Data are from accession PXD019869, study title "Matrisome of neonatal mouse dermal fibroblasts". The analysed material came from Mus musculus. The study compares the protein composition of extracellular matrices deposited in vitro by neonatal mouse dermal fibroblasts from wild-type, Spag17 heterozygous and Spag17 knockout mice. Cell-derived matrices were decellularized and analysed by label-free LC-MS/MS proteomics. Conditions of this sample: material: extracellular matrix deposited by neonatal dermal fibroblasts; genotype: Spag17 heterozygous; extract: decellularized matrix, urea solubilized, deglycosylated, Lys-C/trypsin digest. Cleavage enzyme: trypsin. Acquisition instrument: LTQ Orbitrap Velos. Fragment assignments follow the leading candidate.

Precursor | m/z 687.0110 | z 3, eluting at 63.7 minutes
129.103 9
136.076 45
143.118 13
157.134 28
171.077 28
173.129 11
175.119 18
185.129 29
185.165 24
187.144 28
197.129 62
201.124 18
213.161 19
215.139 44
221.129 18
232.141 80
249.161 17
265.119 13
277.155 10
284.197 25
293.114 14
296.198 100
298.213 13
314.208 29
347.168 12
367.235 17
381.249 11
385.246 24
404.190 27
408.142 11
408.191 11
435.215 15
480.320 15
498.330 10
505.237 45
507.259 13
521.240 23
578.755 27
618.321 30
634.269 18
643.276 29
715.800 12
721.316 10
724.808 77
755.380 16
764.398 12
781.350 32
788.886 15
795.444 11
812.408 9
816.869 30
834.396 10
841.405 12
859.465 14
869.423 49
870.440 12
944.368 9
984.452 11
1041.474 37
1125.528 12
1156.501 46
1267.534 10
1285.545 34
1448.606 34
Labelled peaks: 175.119 is y1, 232.141 is y2, 347.168 is y3, 404.190 is y4, 505.237 is y5, 618.321 is y6, 755.380 is y7, 812.408 is y8, 869.423 is y9, 435.215 is y9²⁺, 984.452 is y10, 1041.474 is y11, 521.240 is y11²⁺, 1156.501 is y12, 578.755 is y12²⁺, 1285.545 is y13, 643.276 is y13²⁺, 1448.606 is y14, 724.808 is y14²⁺, 781.350 is y15²⁺, 816.869 is y16²⁺, 215.139 is b2, 314.208 is b3, 498.330 is b5, 1267.534 is y13-H2O, 634.269 is y13-H2O²⁺, 715.800 is y14-H2O²⁺, 197.129 is b2-H2O, 296.198 is b3-H2O, 480.320 is b5-H2O, 187.144 is a2, 157.134 is internal-IA-CO, 173.129 is internal-TV-CO, 185.129 is internal-IA, 185.165 is internal-VI-CO, 201.124 is internal-TV, 213.161 is internal-VI, 249.161 is internal-IY-CO, 265.119 is internal-YE-CO, 277.155 is internal-IY, 284.197 is internal-VIA, 293.114 is internal-YE, 298.213 is internal-IAI, 385.246 is internal-TVIA, 408.142 is internal-YED, 136.076 is imm. Y
Peptide matches:
1) ITVIAIYEDGDGGHLTGN(+0.98)GR - almost certain, 99%
Modified residues: deamidation on N18
Elemental formula: C88H139N25O32
Calculated monoisotopic mass: 2058.0018 Da
Error: +4.5 ppm
Explained intensity: 85%
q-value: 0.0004
From protein: Collagen alpha-1(XII) chain (Col12a1, Q60847)
Residues: 2095-2114
Protein's organism: Mus musculus
Measured neutral mass: 2058.011 Da